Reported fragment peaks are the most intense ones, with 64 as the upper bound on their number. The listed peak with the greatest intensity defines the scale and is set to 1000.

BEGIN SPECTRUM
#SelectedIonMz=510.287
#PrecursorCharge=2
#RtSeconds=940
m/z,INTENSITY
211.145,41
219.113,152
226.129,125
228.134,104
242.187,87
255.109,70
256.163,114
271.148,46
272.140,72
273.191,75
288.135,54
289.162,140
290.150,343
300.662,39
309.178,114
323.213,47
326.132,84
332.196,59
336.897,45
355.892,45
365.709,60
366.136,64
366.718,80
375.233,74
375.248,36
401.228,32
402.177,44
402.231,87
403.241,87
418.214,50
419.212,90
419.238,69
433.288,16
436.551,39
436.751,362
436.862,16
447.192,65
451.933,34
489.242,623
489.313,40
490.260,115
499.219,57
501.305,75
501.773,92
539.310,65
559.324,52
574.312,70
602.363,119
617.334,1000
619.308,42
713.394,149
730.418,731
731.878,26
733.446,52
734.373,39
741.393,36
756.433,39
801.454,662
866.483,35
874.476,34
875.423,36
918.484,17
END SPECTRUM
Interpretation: FAALKAENR, confident
Modified residues: none; Molecular formula: C45H74N14O13; Calculated monoisotopic mass: 1018.5560 Da; Intensity explained: 66%; Bonds covered: 7 of 8; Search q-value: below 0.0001; Protein: Tryptophan synthase alpha chain (trpA, B8H661); Position in protein: 10-18; Species: Caulobacter vibrioides; Neutral mass: 1018.559 Da
Matched peaks: b_2 at 219.113, internal LK at 242.187, b_3-H2O at 272.140, y_2 at 289.162, b_3 at 290.150, y_5-NH3^2 at 300.662, y_5^2 at 309.178, y_6^2 at 365.709, y_7^2 at 401.228, b_4 at 403.241, y_8^2 at 436.751, y_4 at 489.242, precursor-NH3^2 at 501.773, b_6 at 602.363, y_5 at 617.334, b_7-H2O at 713.394, y_6 at 730.418, y_7 at 801.454

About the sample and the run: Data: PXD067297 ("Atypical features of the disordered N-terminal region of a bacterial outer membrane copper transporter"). The sample material stems from Caulobacter vibrioides NA1000. Sample conditions: strain: NA1000; medium: PYE. The protein sample was treated with trypsin for digestion. Measurements were performed with timsTOF Pro as the instrument.